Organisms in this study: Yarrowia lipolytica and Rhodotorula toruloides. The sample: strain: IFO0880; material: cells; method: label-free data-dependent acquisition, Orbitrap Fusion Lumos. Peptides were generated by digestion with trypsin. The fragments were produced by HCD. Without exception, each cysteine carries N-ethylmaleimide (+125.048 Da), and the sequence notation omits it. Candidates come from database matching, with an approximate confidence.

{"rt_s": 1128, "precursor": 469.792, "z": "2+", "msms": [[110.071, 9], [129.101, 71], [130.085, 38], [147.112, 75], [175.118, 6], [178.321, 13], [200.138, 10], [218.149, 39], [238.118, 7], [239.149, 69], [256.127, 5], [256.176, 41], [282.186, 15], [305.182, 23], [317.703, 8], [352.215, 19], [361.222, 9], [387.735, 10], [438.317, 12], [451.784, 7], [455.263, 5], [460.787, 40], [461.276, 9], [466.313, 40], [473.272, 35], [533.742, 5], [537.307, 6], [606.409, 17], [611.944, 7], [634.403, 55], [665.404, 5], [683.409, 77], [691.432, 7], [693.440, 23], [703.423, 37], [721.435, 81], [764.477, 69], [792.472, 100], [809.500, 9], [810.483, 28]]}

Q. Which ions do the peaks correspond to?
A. 147.112 is y1 +K | 218.149 is y2 +A | 305.182 is y3 +S | 473.272 is y5 +PA | 683.409 is y7 +PL | 256.176 is b2 +VR | 466.313 is b4 +PL | 282.186 is b5++ +P | 634.403 is b6 +A | 317.703 is b6++ | 721.435 is b7 +S | 361.222 is b7++ | 792.472 is b8 +A | 129.101 is y1-H2O | 130.085 is y1-NH3 | 200.138 is y2-H2O | 455.263 is y5-H2O | 665.404 is y7-H2O | 239.149 is b2-NH3 | 703.423 is b7-H2O | 352.215 is b7-H2O++ | 387.735 is b8-H2O++ | 438.317 is a4 | 606.409 is a6 | 693.440 is a7 | 764.477 is a8 | 460.787 is precursor-H2O++ | 461.276 is precursor-NH3++ | 238.118 is int(PAS-H2O) | 256.127 is int(PAS)

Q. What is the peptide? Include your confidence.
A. VRPLPASAK
Conf.: 99%

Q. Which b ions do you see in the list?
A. b2, b4, b5, b6, b7 and b8.